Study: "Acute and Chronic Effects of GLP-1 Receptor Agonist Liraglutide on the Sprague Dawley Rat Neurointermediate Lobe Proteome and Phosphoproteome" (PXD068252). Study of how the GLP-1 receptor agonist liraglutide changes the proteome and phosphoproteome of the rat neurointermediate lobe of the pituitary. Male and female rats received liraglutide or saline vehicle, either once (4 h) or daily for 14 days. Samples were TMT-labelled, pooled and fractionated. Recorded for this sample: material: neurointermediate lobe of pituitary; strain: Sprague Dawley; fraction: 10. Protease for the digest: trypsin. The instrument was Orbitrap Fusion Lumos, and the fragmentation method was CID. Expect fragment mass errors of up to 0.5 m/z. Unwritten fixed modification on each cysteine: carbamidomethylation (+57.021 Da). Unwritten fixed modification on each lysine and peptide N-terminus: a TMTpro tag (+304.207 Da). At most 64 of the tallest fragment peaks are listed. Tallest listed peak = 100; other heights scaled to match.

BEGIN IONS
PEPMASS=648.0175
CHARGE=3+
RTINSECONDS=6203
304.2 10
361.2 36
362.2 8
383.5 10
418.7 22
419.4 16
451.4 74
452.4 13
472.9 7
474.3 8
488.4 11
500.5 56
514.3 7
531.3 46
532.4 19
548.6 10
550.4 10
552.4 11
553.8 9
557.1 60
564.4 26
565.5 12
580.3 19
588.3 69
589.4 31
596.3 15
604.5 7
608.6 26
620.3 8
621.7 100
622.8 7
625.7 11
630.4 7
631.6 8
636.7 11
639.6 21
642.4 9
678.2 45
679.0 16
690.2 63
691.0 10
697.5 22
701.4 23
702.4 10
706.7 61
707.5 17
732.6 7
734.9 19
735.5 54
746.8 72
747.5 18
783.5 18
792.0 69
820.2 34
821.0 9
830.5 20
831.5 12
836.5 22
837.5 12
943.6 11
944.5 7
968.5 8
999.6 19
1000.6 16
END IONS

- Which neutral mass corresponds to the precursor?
  Using (m/z − 1.00728) × 3, the mass is 1941.031 Da.

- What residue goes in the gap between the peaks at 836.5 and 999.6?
  The difference is 163.1, which corresponds to tyrosine (Y), residue mass 163.1.

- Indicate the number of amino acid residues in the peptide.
  15 residues.

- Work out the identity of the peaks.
  304.2  y2+
361.2  y3+
362.2  y3+ 13C
474.3  y4+
514.3  y5-NH3+
531.3  y5+
532.4  y5+ 13C
553.8  y10++
557.1  b7++
588.3  y6+
621.7  b8++
642.4  precursor-H2O+++
678.2  b9++
697.5  b10-H2O++
701.4  y7+
702.4  y7+ 13C
706.7  b10++
734.9  b11++
747.5  b4-H2O+
820.2  b13++
830.5  y8+
831.5  y8+ 13C
836.5  b5+
837.5  b5+ 13C
943.6  y9+
944.5  y9+ 13C
999.6  b6+

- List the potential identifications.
  AFQNAYLELGGLGER
Estimated confidence: confident, 99%
Runners-up: nothing close

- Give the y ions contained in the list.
  y2, y3, y4, y5, y6, y7, y8, y9 and y10.

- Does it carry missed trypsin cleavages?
  None present.